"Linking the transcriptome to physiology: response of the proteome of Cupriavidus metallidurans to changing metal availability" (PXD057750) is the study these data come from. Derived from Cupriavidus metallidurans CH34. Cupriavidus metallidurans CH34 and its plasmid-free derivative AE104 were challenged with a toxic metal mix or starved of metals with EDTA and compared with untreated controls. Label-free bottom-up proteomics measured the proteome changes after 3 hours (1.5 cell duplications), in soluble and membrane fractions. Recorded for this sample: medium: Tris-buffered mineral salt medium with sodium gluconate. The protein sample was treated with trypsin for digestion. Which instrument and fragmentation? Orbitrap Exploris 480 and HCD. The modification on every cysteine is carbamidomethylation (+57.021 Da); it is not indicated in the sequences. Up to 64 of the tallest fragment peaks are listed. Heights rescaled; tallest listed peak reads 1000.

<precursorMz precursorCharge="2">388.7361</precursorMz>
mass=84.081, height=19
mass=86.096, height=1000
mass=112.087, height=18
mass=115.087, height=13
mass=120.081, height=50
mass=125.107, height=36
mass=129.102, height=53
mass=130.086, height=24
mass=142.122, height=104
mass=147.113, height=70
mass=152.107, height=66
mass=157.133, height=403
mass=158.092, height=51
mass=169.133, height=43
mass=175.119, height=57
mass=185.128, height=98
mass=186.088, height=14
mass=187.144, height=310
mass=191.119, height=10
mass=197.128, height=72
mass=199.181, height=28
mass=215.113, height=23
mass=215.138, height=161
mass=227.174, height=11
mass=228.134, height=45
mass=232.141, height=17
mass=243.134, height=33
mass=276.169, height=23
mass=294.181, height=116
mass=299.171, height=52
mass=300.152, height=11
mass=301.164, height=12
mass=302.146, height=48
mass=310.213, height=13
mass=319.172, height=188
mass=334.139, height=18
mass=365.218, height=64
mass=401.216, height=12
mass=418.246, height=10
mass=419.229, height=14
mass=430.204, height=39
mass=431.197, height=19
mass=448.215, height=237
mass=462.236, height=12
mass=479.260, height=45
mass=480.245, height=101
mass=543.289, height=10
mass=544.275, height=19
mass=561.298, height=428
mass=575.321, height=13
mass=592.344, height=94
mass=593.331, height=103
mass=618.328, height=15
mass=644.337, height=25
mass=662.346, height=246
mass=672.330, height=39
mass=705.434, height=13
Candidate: ALLNAFK
Confidence: near certain
PTMs: none; Calculated monoisotopic mass: 775.4592 Da; Explained intensity: 47%; Cleavages seen: 6 of 6; From protein: Large ribosomal subunit protein uL5 (rplE, Q1LI49); Position in protein: 169-175
Matched peaks:
mass=84.081, height=19 imm(K-NH3)
mass=86.096, height=1000 imm(L/I)
mass=112.087, height=18 unassigned
mass=115.087, height=13 unassigned
mass=120.081, height=50 imm(F)
mass=125.107, height=36 unassigned
mass=129.102, height=53 y1-H2O
mass=130.086, height=24 y1-NH3
mass=142.122, height=104 unassigned
mass=147.113, height=70 y1
mass=152.107, height=66 unassigned
mass=157.133, height=403 a2
mass=158.092, height=51 int NA-CO
mass=169.133, height=43 unassigned
mass=175.119, height=57 unassigned
mass=185.128, height=98 b2
mass=186.088, height=14 int NA
mass=187.144, height=310 unassigned
mass=191.119, height=10 unassigned
mass=197.128, height=72 unassigned
mass=199.181, height=28 int LL-CO
mass=215.113, height=23 unassigned
mass=215.138, height=161 unassigned
mass=227.174, height=11 int LL
mass=228.134, height=45 int LN
mass=232.141, height=17 unassigned
mass=243.134, height=33 unassigned
mass=276.169, height=23 y2-H2O
mass=294.181, height=116 y2
mass=299.171, height=52 int LNA
mass=300.152, height=11 unassigned
mass=301.164, height=12 unassigned
mass=302.146, height=48 unassigned
mass=310.213, height=13 unassigned
mass=319.172, height=188 unassigned
mass=334.139, height=18 unassigned
mass=365.218, height=64 y3
mass=401.216, height=12 unassigned
mass=418.246, height=10 unassigned
mass=419.229, height=14 unassigned
mass=430.204, height=39 unassigned
mass=431.197, height=19 unassigned
mass=448.215, height=237 unassigned
mass=462.236, height=12 y4-NH3
mass=479.260, height=45 y4
mass=480.245, height=101 unassigned
mass=543.289, height=10 unassigned
mass=544.275, height=19 unassigned
mass=561.298, height=428 unassigned
mass=575.321, height=13 y5-NH3
mass=592.344, height=94 y5
mass=593.331, height=103 unassigned
mass=618.328, height=15 unassigned
mass=644.337, height=25 unassigned
mass=662.346, height=246 unassigned
mass=672.330, height=39 unassigned
mass=705.434, height=13 y6